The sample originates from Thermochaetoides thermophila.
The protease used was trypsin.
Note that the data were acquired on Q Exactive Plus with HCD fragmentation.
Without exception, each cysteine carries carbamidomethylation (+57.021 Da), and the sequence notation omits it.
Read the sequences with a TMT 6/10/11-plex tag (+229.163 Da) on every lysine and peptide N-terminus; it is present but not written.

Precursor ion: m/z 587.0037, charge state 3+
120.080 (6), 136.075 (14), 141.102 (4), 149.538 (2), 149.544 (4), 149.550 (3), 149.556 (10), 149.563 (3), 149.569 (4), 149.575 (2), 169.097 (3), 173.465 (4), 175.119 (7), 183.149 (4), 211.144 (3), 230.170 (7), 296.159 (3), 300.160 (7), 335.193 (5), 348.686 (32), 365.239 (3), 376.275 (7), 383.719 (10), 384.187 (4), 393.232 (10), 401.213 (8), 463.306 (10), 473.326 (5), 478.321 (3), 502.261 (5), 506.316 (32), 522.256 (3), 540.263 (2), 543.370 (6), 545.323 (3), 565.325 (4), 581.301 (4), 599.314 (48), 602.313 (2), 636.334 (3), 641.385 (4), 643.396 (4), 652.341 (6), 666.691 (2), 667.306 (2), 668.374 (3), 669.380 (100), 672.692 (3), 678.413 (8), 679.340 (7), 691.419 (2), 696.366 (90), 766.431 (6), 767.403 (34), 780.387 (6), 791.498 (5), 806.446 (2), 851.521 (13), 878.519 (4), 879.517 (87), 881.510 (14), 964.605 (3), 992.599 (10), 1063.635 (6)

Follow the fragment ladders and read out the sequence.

Precursor m/z = 587.0037, charge = 3+, neutral mass = 1757.989 Da.

y ions read from the C-terminal end; the starting point is water plus a proton (19.018):
y1 175.119: +156.101 = R
y3 401.213: +226.094 = maybe E + P; order not shown
y4 502.261: +101.048 = T
y5 599.314: +97.053 = P
y6 696.366: +97.052 = P
y7 767.403: +71.037 = A
From the final y ion to the whole peptide (MH+): 991.59 = an unread stretch

Series: b; read from: N-terminus; start: a proton (1.007):
b1 393.232: +392.225 = Y with the terminal +229.16
b2 506.316: +113.084 = L/I
b3 669.380: +163.064 = Y
b4 766.431: +97.051 = P
b5 879.517: +113.086 = L/I
b6 992.599: +113.082 = L/I
b7 1063.635: +71.036 = A

These steps get as far as YLYPLLAPPT[gap 226.094]R, leaving the gaps open. L = Leu or Ile.

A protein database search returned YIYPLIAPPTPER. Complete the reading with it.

PE accounts for the 226.094 gap (calc. 226.095).
Total: 1757.992 Da calculated, 1757.989 Da from the precursor.

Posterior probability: 99%
Fragment annotation: 136.075 Imm-Y; 141.102 internal AP-CO; 169.097 internal AP; 175.119 y1; 183.149 internal PL-CO; 211.144 internal PL; 230.170 intact tag; 296.159 internal PPT; 300.160 y5^2; 348.686 y6^2; 365.239 a1; 384.187 y3-NH3; 393.232 b1; 401.213 y3; 478.321 a2; 502.261 y4; 506.316 b2; 522.256 internal PPTPE; 581.301 y5-H2O; 599.314 y5; 641.385 a3; 669.380 b3; 679.340 y6-NH3; 696.366 y6; 766.431 b4; 767.403 y7; 851.521 a5; 879.517 b5; 964.605 a6; 992.599 b6; 1063.635 b7